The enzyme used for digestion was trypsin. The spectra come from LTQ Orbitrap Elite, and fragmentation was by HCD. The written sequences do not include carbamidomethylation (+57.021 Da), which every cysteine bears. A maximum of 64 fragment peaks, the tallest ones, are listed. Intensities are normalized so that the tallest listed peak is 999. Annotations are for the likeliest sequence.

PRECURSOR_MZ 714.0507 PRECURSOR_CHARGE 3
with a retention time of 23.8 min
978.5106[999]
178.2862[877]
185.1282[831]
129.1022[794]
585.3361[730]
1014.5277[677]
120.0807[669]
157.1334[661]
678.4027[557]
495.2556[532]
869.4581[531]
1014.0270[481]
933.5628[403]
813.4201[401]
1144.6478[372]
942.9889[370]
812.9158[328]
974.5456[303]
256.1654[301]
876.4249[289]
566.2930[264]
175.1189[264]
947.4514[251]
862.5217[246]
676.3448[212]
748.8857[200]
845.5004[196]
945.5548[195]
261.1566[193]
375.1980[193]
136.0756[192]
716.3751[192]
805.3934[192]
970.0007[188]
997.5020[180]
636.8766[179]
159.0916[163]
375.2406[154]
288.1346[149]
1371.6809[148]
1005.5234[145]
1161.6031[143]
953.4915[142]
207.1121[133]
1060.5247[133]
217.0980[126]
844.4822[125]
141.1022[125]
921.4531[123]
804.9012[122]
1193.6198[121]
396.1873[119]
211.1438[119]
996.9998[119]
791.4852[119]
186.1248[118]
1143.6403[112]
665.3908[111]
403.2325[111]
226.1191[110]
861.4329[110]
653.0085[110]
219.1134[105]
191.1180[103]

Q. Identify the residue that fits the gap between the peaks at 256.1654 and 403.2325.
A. It works out to 147.0671, which fits phenylalanine (F) (residue mass 147.0684).

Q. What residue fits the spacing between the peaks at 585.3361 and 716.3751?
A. The residue matching the gap of 131.0390 is methionine (M), residue mass 131.0405.

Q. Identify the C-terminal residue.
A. Lysine, i.e. K.

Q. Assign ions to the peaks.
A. 261.1566 [y2], 375.1980 [y3], 585.3361 [y5], 716.3751 [y6], 748.8857 [y12++], 812.9158 [y13++], 869.4581 [y14++], 942.9889 [y15++], 978.5106 [y16++], 1014.0270 [y17++], 185.1282 [b2], 256.1654 [b3], 403.2325 [b4], 129.1022 [y1-H2O], 970.0007 [y16-NH3++], 1005.5234 [y17-NH3++], 157.1334 [a2], 375.2406 [a4], 191.1180 [AF-CO internal], 211.1438 [PI internal], 219.1134 [AF internal], 120.0807 [imm(F)], 813.4201 [y13++ M+1], 1014.5277 [y17++ M+1]

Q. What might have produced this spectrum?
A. IAAFLQSDRFFKMPINNK
Conf.: 99%

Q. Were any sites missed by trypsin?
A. Yes: after R9 and K12 (2 in all).

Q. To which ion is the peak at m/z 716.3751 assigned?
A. For m/z 716.3751, the assignment is y6: the last 6 residues (MPINNK), charge 1+.